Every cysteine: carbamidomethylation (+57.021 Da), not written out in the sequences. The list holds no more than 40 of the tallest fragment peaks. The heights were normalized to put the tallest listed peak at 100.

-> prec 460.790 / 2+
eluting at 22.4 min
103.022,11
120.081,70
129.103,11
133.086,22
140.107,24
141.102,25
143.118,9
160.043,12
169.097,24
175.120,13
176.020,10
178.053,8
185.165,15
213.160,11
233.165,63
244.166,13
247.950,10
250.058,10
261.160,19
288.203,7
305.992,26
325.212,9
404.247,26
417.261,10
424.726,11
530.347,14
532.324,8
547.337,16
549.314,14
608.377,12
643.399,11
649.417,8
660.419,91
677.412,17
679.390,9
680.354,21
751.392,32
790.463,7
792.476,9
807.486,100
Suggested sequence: IFIRFPK
Estimated confidence: 99%
Alternatives: none
Elemental formula: C47H73N11O8
Matched intensity: 57%
Cleavages seen: 5 of 6
From protein: Unconventional myosin-Ic (MYO1C, O00159)
Protein positions: 715-721
Stretches of unproven order: P6-K7
Peaks accounted for: 807.486 = y6, 660.419 = y5, 120.081 = imm. F, 233.165 = a2, 404.247 = y6²⁺, 261.160 = b2, 677.412 = b5, 547.337 = y4, 530.347 = b4, 244.166 = y2, 643.399 = y5-NH3, 129.103 = y1-H2O, 417.261 = internal FIR, 649.417 = a5, 790.463 = y6-NH3

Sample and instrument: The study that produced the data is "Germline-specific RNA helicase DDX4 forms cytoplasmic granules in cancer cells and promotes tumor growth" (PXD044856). Sample origin: Homo sapiens. The study examines the germline-specific RNA helicase DDX4, which forms cytoplasmic ribonucleoprotein granules in tumors, and identifies its interacting proteins. DDX4 was immunoprecipitated in duplicate and compared with a control IgG immunoprecipitation, followed by LC-MS/MS. Enzyme: trypsin. Acquisition details: instrument LTQ Orbitrap Elite, fragmentation HCD.